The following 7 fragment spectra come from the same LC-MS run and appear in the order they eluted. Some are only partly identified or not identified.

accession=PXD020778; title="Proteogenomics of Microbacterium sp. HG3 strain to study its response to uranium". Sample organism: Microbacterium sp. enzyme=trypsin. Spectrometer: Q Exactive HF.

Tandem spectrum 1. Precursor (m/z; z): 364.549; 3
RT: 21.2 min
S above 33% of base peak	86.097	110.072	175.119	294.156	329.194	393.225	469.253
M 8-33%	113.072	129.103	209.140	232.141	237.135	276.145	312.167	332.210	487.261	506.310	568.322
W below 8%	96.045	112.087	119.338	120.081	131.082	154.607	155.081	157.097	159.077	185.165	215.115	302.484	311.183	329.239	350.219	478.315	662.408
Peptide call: GVHVIVGTPGR
Est. probability: 99%
PTMs: none
Molecular formula: C48H82N16O13
Explained intensity: 91%
Residues the ladder does not order: G1-V2, G7-T8
Assigned peaks: 86.10 immonium L/I, 110.07 immonium H, 112.09 immonium R-NH3, 129.10 a2, 131.08 int(GT-CO), 155.08 int(PG), 157.10 b2, 159.08 int(GT), 175.12 y1, 209.14 int(VH-CO), 215.12 y2-NH3, 232.14 y2, 237.14 int(VH), 276.15 b3-H2O, 294.16 b3, 311.18 y3-H2O, 312.17 y3-NH3, 329.19 y3, 350.22 int(HVI), 393.23 b4, 469.25 y5-H2O, 478.32 a5, 487.26 y5, 506.31 b5, 568.32 y6-H2O

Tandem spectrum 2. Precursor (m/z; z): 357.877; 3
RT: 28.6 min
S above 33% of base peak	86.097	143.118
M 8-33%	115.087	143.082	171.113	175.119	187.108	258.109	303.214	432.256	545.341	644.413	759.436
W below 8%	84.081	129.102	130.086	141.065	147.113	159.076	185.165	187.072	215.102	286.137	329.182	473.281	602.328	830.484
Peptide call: GLAADVIEKR
Est. probability: 99%
PTMs: none
Molecular formula: C46H82N14O15
Explained intensity: 94%
Residues the ladder does not order: G1-L2
Assigned peaks: 84.08 immonium K-NH3, 86.10 immonium L/I, 115.09 int(AA-CO), 143.08 int(AA), 143.12 a2, 159.08 int(AD-CO), 171.11 b2, 175.12 y1, 187.07 int(AD), 187.11 int(DV-CO), 215.10 int(DV), 258.11 int(AAD), 303.21 y2, 432.26 y3, 545.34 y4, 644.41 y5, 759.44 y6

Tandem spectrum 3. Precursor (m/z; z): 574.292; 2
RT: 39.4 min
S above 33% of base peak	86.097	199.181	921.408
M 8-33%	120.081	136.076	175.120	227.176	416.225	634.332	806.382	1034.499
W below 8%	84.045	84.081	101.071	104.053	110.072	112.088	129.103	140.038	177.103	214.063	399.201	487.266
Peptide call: IIDGDFAPGSR
Est. probability: 99%
PTMs: none
Molecular formula: C50H78N14O17
Explained intensity: 89%
Residues the ladder does not order: G4-D5, P8-S10
Assigned peaks: 86.10 immonium L/I, 112.09 immonium R-NH3, 120.08 immonium F, 175.12 y1, 199.18 a2, 227.18 b2, 399.20 y4-NH3, 416.23 y4, 487.27 y5, 634.33 y6, 806.38 y8, 921.41 y9, 1034.50 y10

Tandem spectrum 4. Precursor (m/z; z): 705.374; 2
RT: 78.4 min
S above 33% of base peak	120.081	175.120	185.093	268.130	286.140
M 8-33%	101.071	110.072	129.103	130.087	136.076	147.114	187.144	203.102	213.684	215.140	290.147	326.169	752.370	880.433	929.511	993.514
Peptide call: TTTLLQIM(ox)DMVK
Est. probability: 65%
Other contenders: TTTLLQIMDM(ox)VK (prob. 20%)
Same sequence; the site is what is uncertain.
Assigned peaks for the leading candidate: 101.07 immonium Q, 129.10 y1-H2O, 130.09 y1-NH3, 147.11 y1, 185.09 b2-H2O, 187.14 int(TL-CO), 203.10 b2, 215.14 int(TL), 286.14 b3-H2O, 752.37 y6, 880.43 y7, 929.51 y8-CH4SO, 993.51 y8

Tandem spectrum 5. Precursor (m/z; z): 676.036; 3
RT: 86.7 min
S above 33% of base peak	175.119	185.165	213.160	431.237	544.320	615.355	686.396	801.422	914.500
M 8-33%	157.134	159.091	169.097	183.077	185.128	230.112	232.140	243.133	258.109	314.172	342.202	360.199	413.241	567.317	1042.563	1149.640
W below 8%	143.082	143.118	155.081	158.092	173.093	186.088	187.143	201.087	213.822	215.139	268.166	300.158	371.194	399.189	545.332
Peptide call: VLEALTAANTQIDAAIAQGR
Est. probability: 99%
PTMs: none
Molecular formula: C86H148N26O30
Explained intensity: 90%
Residues the ladder does not order: V1-L2, L5-T10
Assigned peaks: 143.08 int(AA), 155.08 int(TA-H2O), 157.13 int(AL-CO), 158.09 y1-NH3, 173.09 int(TA), 175.12 y1, 183.08 int(EA-H2O), 185.13 int(AL), 185.17 a2, 186.09 int(AN), 187.14 int(LT-CO), 201.09 int(EA), 213.16 b2, 215.14 int(LT), 230.11 int(TQ), 232.14 y2, 243.13 int(LE), 258.11 int(DAA), 300.16 int(IDA), 314.17 int(LEA), 342.20 b3, 360.20 y3, 371.19 int(IDAA), 413.24 b4, 431.24 y4, 544.32 y5, 615.36 y6, 686.40 y7, 801.42 y8, 914.50 y9, 1042.56 y10

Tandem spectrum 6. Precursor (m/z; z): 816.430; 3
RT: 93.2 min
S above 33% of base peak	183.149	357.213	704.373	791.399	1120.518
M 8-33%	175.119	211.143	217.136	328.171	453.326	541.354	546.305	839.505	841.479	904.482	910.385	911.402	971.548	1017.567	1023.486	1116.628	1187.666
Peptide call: KIDPGKVFDLTLPLEDAAEGYR
Est. probability: 60%
Assigned peaks: 175.12 y1, 357.21 b3, 910.39 y8, 1023.49 y9, 1120.52 y10

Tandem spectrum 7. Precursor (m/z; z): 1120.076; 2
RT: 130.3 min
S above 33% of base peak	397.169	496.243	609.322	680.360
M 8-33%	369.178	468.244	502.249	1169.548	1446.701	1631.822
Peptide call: (pyro)-QADVVLALFLQGNHFTPEEK
Est. probability: 90%
PTMs: cyclisation to pyroglutamate on the N-terminus
Molecular formula: C103H155N25O31
Explained intensity: 91%
Residues the ladder does not order: Q1-V4, F9-T16, P17-K20
Assigned peaks: 369.18 a4, 397.17 b4, 468.24 a5, 496.24 b5, 502.25 y4, 609.32 b6, 680.36 b7, 1446.70 y12